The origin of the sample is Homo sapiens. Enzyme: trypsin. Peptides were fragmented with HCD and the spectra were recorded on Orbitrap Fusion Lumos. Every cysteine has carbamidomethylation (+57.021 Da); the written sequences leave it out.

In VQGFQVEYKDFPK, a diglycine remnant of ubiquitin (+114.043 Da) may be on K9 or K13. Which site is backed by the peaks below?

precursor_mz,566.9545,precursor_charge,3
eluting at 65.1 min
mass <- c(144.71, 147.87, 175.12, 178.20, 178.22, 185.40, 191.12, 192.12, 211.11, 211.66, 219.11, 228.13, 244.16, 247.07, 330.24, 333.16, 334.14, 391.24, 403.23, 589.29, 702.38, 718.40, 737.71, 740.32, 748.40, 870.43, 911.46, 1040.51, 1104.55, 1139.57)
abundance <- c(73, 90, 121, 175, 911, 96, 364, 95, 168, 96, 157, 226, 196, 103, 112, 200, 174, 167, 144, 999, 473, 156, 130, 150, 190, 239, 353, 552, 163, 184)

y_2 at 244.16 and y_3 at 391.24: consistent with K9, not with K13. It is on K9, making the peptide VQGFQVEYK[+114.0429]DFPK.

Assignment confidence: 0.99
Fragment ions: y_2 244.16; y_3 391.24; y_5 748.40; y_6 911.46; y_7 1040.51; y_8 1139.57; b_2 228.13; b_2-NH3 211.11; internal-QGF 333.16